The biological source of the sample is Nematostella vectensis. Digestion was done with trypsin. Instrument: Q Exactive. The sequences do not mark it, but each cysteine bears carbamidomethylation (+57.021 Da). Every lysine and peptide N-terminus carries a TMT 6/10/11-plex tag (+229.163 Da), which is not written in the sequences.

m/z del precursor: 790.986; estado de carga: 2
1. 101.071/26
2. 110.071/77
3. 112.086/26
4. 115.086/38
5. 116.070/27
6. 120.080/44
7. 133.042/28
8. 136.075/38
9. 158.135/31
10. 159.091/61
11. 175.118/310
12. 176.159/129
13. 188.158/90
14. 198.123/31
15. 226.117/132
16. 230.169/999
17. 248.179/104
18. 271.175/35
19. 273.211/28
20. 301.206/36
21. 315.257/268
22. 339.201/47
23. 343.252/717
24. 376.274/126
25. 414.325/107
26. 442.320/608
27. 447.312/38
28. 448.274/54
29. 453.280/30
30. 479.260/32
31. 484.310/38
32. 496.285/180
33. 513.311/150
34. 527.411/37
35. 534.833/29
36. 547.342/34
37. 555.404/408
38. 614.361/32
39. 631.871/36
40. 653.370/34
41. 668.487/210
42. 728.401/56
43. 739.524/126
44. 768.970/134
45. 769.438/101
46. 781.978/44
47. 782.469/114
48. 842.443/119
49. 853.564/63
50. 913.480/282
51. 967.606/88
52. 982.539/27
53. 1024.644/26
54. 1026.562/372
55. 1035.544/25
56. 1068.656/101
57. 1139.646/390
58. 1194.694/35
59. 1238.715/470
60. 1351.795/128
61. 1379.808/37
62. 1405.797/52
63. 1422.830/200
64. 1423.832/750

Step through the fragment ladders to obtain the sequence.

The precursor at m/z 790.986, charge 2+, has a neutral mass of 1579.957 Da.

Here is the y series, read from the C-terminus and starting from water plus a proton (19.018):
y1 175.118: +156.100 = R
y 513.311: +338.193 = an open gap
y 614.361: +101.050 = T
y 728.401: +114.040 = N
y 842.443: +114.042 = N
y 913.480: +71.037 = A
y 1026.562: +113.082 = L/I
y 1139.646: +113.084 = L/I
y 1238.715: +99.069 = V
From the last y ion up to MH+: 342.25 = L/I with the terminal +229.16

Take a proton (1.007) as the start and read the b series from the N-terminus:
b1 343.252: +342.245 = L/I with the terminal +229.16
b2 442.320: +99.068 = V
b3 555.404: +113.084 = L/I
b4 668.487: +113.083 = L/I
b5 739.524: +71.037 = A
b6 853.564: +114.040 = N
b7 967.606: +114.042 = N
b8 1068.656: +101.050 = T

That gives LVLLANNT<gap 338.193>R; these steps do not settle the rest. Any L could be I.

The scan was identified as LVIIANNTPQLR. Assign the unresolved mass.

Gap 338.193 -> PQL (338.195)
Calculated mass 1579.961 Da; observed 1579.957 Da.

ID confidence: 99%
Assignments: intact tag = 230.17, b1 = 343.25, b2 = 442.32, y11 = 1238.72, b3 = 555.40, y10 = 1139.65, y9 = 1026.56, y1 = 175.12, y8 = 913.48, a1 = 315.26, b4 = 668.49, y4-NH3 = 496.29, y4 = 513.31, internal-PQ = 226.12, b5 = 739.52, y7 = 842.44, precursor-NH3(2+) = 782.47, a2 = 414.33, b8 = 1068.66, b7 = 967.61, b6 = 853.56, y6 = 728.40, internal-PQL = 339.20, precursor-H2O(2+) = 781.98, a3 = 527.41, y2-NH3 = 271.18, y5 = 614.36, internal-PQ-CO = 198.12, immonium Q = 101.07, immonium R-NH3 = 112.09